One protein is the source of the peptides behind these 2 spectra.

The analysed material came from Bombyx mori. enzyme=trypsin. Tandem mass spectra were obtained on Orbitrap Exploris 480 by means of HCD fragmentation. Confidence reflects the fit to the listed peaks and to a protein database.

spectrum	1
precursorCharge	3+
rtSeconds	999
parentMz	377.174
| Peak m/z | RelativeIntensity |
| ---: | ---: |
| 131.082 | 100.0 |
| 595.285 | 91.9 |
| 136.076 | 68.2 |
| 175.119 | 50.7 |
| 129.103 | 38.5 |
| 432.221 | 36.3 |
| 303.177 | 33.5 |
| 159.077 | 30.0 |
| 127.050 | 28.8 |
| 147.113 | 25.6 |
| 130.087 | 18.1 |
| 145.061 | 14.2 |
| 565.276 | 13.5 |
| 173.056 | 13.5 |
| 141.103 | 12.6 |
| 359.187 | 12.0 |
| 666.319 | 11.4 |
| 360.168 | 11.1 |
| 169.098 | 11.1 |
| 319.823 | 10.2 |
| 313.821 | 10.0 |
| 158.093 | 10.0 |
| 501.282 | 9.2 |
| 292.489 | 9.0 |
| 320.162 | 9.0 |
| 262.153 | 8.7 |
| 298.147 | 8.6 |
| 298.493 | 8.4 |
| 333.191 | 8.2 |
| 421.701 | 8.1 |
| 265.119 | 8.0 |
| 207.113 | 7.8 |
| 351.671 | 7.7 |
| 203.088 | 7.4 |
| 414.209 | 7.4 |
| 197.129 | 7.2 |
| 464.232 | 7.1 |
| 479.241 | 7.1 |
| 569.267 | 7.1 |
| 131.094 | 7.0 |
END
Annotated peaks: y1 +R 175.119; y4 +AM[+15.9949]A 464.232; y5 +T 565.276; y6(2+) +H 351.671; y9(2+) +PAS 479.241; y9(3+) 319.823; b2 +GD 173.056; y1-NH3 158.093; y5-CH4SO 501.282; y8-H2O(2+) 421.701; a2 145.061
Assignment: GDPASHTAM[+15.9949]AR
Posterior probability: 99%

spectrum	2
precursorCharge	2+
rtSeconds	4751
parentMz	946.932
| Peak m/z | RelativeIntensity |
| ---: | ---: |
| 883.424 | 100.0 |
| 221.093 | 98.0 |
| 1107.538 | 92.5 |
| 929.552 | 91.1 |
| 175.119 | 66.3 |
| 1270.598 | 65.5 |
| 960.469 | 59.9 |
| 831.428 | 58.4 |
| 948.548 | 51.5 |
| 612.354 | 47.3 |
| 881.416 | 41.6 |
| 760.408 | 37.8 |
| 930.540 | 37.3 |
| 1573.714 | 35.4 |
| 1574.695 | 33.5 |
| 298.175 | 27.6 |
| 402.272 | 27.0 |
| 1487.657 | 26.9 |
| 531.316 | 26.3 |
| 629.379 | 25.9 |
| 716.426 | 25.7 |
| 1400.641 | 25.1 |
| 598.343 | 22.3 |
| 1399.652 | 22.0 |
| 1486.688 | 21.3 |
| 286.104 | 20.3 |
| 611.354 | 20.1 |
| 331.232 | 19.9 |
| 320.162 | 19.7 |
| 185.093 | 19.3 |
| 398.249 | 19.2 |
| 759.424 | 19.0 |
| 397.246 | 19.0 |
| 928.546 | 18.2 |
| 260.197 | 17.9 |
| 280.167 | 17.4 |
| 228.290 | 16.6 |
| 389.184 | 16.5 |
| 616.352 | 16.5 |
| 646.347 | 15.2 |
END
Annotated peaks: y2 +LK 260.197; y3 +A 331.232; y4 +A 402.272; y5 +E 531.316; y6 +D 646.347; y8 +AN 831.428; y9 +E 960.469; y10 +F 1107.538; y11 +Y 1270.598; y12 +E 1399.652; y13 +S 1486.688; y14 +S 1573.714; b2 +YG 221.093; b3 +V 320.162; b4-H2O 389.184
Assignment: YGVSSEYFEANDEAALK
Posterior probability: 99%

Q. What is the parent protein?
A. Saccharopine dehydrogenase (NAD(+), L-glutamate-forming) (A0A8R1WK16).

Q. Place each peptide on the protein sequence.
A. YGVSSEYFEANDEAALK (531-547), GDPASHTAMAR (867-877).

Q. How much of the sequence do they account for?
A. A total of 28 of 931 residues (3%).